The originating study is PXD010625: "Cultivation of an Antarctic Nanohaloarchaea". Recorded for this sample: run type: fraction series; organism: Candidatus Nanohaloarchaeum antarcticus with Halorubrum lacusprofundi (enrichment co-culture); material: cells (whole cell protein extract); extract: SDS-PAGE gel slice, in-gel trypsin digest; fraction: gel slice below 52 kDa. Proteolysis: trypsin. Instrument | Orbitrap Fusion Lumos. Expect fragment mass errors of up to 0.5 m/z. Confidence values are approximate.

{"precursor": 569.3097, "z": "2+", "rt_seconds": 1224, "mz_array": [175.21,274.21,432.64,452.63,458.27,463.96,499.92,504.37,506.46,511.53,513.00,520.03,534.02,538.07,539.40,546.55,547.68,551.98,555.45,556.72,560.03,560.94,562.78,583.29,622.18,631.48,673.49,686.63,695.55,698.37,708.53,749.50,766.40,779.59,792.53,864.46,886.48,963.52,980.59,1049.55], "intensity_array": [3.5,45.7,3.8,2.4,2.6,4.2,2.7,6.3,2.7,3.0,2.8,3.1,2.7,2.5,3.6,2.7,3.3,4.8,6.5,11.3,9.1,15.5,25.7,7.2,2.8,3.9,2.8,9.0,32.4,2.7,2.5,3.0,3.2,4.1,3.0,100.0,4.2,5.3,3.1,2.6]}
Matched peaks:
y1 +R	175.21
y2 +V	274.21
y5 +GHD	583.29
y6 +D	698.37
b5	555.45
b7 +GH	749.50
b8 +D	864.46
b9 +V	963.52
p-H2O^2	560.03
First choice: LAVRDGHDVR
Confidence: 0.99
Alternative assignments: nothing close
Formula: C47H80N18O15; Calculated mass: 1136.6051 Da; Bonds covered: 5 of 9; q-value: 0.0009; Order taken from the database: L1-R4, G6-H7